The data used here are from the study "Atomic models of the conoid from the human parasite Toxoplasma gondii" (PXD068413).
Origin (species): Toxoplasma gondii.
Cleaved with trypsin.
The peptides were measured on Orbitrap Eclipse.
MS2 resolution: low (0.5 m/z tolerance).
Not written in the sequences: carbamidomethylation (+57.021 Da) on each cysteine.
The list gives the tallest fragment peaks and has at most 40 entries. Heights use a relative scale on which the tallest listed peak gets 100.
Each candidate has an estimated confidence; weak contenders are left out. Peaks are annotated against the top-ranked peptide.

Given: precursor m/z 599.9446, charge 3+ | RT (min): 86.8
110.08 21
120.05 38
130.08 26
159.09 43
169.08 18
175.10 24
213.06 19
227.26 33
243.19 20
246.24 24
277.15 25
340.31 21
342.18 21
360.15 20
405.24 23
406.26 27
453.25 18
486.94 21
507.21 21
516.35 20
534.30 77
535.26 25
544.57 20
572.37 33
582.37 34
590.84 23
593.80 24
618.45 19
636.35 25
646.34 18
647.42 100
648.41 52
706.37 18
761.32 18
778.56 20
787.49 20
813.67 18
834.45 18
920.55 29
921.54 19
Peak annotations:
* 120.05 = imm(F)
* 159.09 = imm(W)
* 175.10 = y1
* 277.15 = b2
* 405.24 = y3
* 406.26 = b3
* 507.21 = b4
* 516.35 = y8-H2O^2 or y4-H2O
* 534.30 = y4
* 535.26 = y4+i
* 636.35 = b5
* 646.34 = y10^2
* 647.42 = y5
* 648.41 = y5+i
* 761.32 = y12^2
* 920.55 = y7
* 921.54 = y7+i
Call: FEETELESWLETER
Probability correct: 99%
Close rivals: none
PTMs: none | Theoretical neutral mass: 1796.8105 Da | Intensity explained: 53% | Cleavages seen: 9 of 13 | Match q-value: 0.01 | Taxon: Toxoplasma gondii | Observed mass: 1796.812 Da